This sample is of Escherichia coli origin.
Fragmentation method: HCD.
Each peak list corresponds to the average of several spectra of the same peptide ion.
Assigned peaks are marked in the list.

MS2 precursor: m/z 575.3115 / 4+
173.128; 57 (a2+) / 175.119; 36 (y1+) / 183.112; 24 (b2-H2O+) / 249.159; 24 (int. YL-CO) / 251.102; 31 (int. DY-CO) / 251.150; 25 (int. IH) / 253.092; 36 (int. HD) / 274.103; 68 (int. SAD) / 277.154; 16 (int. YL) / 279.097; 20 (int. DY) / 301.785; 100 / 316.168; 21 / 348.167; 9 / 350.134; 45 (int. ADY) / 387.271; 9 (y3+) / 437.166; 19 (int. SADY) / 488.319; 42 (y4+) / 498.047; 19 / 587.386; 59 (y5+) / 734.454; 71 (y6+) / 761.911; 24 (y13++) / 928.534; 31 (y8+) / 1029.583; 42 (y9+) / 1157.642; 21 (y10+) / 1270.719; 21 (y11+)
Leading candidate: LSADYLIHDLQTGHFVTVLR
Estimated confidence: almost certain
PTMs: none; Calculated mass: 2297.2168 Da